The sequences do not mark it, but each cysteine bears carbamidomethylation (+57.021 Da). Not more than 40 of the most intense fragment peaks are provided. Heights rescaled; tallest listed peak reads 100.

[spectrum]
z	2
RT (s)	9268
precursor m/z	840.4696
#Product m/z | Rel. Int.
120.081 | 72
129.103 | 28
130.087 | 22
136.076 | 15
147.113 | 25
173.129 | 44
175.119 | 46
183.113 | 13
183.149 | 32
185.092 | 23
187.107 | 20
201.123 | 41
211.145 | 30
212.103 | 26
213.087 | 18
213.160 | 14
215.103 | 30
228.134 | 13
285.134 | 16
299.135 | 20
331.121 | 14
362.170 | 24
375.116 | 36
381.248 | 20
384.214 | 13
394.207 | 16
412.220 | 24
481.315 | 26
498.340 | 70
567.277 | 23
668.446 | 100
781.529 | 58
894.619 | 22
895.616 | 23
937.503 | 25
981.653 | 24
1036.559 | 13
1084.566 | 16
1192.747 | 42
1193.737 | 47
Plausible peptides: {"LSGDDPNSLIGLPLIR": "confident, 99%"}
Modifications: none | Chemical formula: C74H126N20O24 | Precursor mass error: -0.4 ppm | Bonds covered: 8 of 15 | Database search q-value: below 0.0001 | Taxon: Proteus mirabilis | Observed mass: 1678.925 Da | Stretches of unproven order: L1-S2, G3-D5, P6-N7, G11-L12, P13-I15
Ions assigned:
  173.13 a2
  175.12 y1
  183.11 b2-H2O
  183.15 int LP-CO
  185.09 int DP-CO
  201.12 b2
  211.15 int LP
  212.10 int PN
  213.09 int DP
  299.14 int PNS
  375.12 int SGDD
  381.25 int IGLP
  412.22 int PNSL
  481.32 y4-NH3
  498.34 y4
  668.45 y6
  781.53 y7
  894.62 y8
  895.62 y8 isotope
  981.65 y9
  1192.75 y11

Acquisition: The study covers Candida albicans and Proteus mirabilis HI4320. Sample details: strain: HI4320; medium: KBM cell culture medium; treatment: none (unconditioned medium); time: 5 h. Peptides were produced with trypsin as the protease. The data come from Q Exactive HF.